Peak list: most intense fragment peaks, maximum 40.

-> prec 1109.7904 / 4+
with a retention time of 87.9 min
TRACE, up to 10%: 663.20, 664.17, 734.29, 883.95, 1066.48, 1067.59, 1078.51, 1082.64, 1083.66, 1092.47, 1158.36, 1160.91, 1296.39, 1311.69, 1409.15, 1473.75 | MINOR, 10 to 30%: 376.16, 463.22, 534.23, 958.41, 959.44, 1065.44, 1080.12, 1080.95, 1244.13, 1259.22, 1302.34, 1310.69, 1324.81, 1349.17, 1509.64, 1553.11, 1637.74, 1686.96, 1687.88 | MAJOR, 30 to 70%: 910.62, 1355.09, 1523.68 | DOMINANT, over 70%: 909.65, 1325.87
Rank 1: [TMT6plex]-SGDILGWPEYQWRPPM[Oxidation]PDNYPEGIDLVSDEAEASK[TMT6plex]
Estimated confidence: 90%
Mods: a TMT 6/10/11-plex tag on the N-terminus, oxidation on M16 and a TMT 6/10/11-plex tag on K35; Elemental formula: C193[13C]8H297N45[15N]2O64S; Error: -0.8 ppm; Share of listed intensity explained: 39%; Precursor neutral mass: 4435.132 Da
Assignments: 376.16 = y(1), 463.22 = y(2), 534.23 = y(3), 663.20 = y(4), 734.29 = y(5), 909.65 = b(13)++, 958.41 = b(7), 959.44 = b(7) isotope, 1065.44 = y(8), 1066.48 = y(8) isotope, 1080.12 = b(16)++, 1324.81 = b(20)++, 1355.09 = y(33)+++

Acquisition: Sample: Sus scrofa domesticus. The protease here was trypsin. Acquisition details: instrument Orbitrap Fusion Lumos, fragmentation CID. Fragment tolerance: 0.5 m/z.